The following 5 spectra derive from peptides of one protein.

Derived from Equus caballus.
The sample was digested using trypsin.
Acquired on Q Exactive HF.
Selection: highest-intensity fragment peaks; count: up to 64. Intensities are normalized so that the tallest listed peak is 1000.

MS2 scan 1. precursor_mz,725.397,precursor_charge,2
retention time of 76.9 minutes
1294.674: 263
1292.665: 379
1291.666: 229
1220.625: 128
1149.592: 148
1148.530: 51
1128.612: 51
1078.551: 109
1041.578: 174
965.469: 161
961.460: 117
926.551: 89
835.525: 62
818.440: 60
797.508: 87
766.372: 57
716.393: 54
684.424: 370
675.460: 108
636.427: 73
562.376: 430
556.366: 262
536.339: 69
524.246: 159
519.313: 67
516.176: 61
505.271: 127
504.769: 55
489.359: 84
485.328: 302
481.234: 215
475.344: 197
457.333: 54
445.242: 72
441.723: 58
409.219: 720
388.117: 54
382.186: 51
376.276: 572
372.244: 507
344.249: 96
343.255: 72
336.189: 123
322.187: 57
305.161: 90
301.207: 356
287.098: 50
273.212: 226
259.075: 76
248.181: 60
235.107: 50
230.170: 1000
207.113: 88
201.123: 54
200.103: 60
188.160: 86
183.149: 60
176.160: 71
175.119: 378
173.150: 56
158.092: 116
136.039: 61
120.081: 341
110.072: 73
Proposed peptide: [TMT6plex]-AALAQLEDSFR
Est. probability: 99%
Matched peaks:
* 175.119 = y1
* 322.187 = y2
* 409.219 = y3
* 524.246 = y4
* 766.372 = y6
* 965.469 = y8
* 1078.551 = y9
* 1149.592 = y10
* 301.207 = b1
* 372.244 = b2
* 485.328 = b3
* 556.366 = b4
* 684.424 = b5
* 797.508 = b6
* 926.551 = b7
* 1041.578 = b8
* 1128.612 = b9
* 158.092 = y1-NH3
* 305.161 = y2-NH3
* 273.212 = a1
* 344.249 = a2
* 457.333 = a3
* 716.393 = precursor-H2O^2+
* 200.103 = int(AQ)
* 207.113 = int(SF-CO)
* 235.107 = int(SF)
* 120.081 = imm F
* 230.170 = intact tag

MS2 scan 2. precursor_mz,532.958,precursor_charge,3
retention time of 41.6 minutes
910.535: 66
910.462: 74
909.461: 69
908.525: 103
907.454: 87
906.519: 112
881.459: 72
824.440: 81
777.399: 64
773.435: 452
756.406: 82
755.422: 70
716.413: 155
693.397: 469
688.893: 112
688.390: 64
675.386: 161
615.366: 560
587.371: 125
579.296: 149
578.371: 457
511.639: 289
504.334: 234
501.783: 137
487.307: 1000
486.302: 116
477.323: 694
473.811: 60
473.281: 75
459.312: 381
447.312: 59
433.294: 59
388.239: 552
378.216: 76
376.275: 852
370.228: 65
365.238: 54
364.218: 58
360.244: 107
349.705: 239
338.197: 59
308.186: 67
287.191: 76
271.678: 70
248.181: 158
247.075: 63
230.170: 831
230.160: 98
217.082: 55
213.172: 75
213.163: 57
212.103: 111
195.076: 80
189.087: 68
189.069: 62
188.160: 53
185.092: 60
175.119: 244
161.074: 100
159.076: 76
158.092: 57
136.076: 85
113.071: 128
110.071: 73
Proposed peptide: [TMT6plex]-GTVQTGMDTTK[TMT6plex]
Est. probability: 99%
Matched peaks:
* 376.275 = y1
* 477.323 = y2
* 578.371 = y3
* 693.397 = y4
* 824.440 = y5
* 881.459 = y6
* 287.191 = b1
* 388.239 = b2
* 487.307 = b3
* 615.366 = b4
* 716.413 = b5
* 773.435 = b6
* 230.160 = y2-H2O^2+
* 675.386 = y4-H2O
* 338.197 = y4-H2O^2+
* 370.228 = b2-H2O
* 755.422 = b6-H2O
* 756.406 = b6-NH3
* 360.244 = a2
* 459.312 = a3
* 587.371 = a4
* 159.076 = int(TG)
* 161.074 = int(GM-CO)
* 189.069 = int(GM)
* 189.087 = int(DT-CO)
* 217.082 = int(DT)
* 247.075 = int(MD)
* 230.170 = intact tag

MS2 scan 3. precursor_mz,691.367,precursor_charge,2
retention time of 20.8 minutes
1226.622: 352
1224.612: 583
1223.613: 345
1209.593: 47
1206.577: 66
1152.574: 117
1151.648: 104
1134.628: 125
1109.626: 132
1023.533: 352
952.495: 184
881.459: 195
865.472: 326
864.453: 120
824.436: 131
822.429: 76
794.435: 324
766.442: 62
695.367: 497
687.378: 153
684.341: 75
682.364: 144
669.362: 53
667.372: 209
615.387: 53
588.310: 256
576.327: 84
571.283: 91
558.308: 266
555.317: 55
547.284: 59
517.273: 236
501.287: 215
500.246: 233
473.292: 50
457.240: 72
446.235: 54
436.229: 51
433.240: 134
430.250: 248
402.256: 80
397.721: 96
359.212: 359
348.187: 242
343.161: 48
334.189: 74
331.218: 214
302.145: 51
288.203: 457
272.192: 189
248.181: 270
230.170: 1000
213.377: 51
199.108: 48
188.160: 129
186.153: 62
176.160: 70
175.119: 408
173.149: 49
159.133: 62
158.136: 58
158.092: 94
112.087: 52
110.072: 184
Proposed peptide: [TMT6plex]-EAAGHVAPTGSR
Est. probability: 99%
Matched peaks:
* 175.119 = y1
* 517.273 = y5
* 588.310 = y6
* 687.378 = y7
* 824.436 = y8
* 881.459 = y9
* 952.495 = y10
* 1023.533 = y11
* 359.212 = b1
* 430.250 = b2
* 501.287 = b3
* 558.308 = b4
* 695.367 = b5
* 794.435 = b6
* 397.721 = b6^2+
* 865.472 = b7
* 433.240 = b7^2+
* 158.092 = y1-NH3
* 302.145 = y3-NH3
* 500.246 = y5-NH3
* 571.283 = y6-NH3
* 669.362 = y7-H2O
* 331.218 = a1
* 402.256 = a2
* 473.292 = a3
* 667.372 = a5
* 766.442 = a6
* 682.364 = precursor-H2O^2+
* 199.108 = int(PT)
* 343.161 = int(PTGS)
* 110.072 = imm H
* 112.087 = imm R-NH3
* 230.170 = intact tag

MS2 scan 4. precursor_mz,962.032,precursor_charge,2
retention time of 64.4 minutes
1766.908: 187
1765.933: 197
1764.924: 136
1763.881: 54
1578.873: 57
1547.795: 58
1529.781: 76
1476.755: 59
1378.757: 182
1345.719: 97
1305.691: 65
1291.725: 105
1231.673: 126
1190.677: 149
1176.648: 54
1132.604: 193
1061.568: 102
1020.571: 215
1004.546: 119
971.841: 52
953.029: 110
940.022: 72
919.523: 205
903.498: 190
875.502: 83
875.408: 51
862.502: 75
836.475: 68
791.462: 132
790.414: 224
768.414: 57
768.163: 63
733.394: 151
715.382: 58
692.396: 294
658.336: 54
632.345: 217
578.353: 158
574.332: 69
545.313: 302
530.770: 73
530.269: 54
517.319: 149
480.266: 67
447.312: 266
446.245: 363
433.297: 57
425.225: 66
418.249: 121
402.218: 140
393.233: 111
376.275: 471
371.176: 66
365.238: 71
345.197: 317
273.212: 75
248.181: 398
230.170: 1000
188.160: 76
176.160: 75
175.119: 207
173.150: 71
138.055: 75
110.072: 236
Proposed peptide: [TMT6plex]-DTVSTGLTGAVNMAK[TMT6plex]
Est. probability: 99%
Matched peaks:
* 376.275 = y1
* 447.312 = y2
* 578.353 = y3
* 692.396 = y4
* 791.462 = y5
* 862.502 = y6
* 919.523 = y7
* 1020.571 = y8
* 1190.677 = y10
* 1291.725 = y11
* 1378.757 = y12
* 1578.873 = y14
* 345.197 = b1
* 446.245 = b2
* 545.313 = b3
* 632.345 = b4
* 733.394 = b5
* 790.414 = b6
* 903.498 = b7
* 1004.546 = b8
* 1061.568 = b9
* 1132.604 = b10
* 1231.673 = b11
* 1345.719 = b12
* 1476.755 = b13
* 1547.795 = b14
* 715.382 = b5-H2O
* 1529.781 = b14-H2O
* 418.249 = a2
* 517.319 = a3
* 875.502 = a7
* 953.029 = precursor-H2O^2+
* 230.170 = intact tag

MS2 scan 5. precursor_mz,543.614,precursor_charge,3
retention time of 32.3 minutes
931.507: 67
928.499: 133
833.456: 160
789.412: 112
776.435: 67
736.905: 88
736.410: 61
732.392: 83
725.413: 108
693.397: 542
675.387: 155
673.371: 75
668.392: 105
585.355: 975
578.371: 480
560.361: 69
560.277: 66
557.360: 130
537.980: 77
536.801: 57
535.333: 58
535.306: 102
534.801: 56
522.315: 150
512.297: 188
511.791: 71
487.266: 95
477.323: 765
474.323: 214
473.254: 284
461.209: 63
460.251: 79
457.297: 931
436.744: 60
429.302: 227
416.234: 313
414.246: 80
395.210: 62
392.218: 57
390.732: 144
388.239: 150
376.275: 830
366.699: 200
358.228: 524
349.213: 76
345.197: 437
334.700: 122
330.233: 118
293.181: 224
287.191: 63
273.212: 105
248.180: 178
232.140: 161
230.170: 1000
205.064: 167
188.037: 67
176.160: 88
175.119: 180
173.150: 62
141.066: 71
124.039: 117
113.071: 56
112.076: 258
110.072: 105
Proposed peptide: [TMT6plex]-GAVQM[Oxidation]GM[Oxidation]DTTK[TMT6plex]
Est. probability: 99%
Matched peaks:
* 376.275 = y1
* 477.323 = y2
* 578.371 = y3
* 693.397 = y4
* 287.191 = b1
* 358.228 = b2
* 457.297 = b3
* 585.355 = b4
* 732.392 = b5
* 789.412 = b6
* 560.361 = y3-H2O
* 675.387 = y4-H2O
* 776.435 = y5-CH4SO
* 833.456 = y6-CH4SO
* 668.392 = b5-CH4SO
* 725.413 = b6-CH4SO
* 330.233 = a2
* 429.302 = a3
* 557.360 = a4
* 205.064 = int(M[Oxidation]G)
* 230.170 = intact tag

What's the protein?
Perilipin-4 (PLIN4, A0A3Q2LFC7).

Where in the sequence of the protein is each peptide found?
GTVQTGMDTTK (184-194), DTVSTGLTGAVNMAK (202-216), GAVQMGMDTTK (976-986), EAAGHVAPTGSR (1164-1175), AALAQLEDSFR (1255-1265).

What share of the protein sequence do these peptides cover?
4% of the protein: 60 of 1405 residues.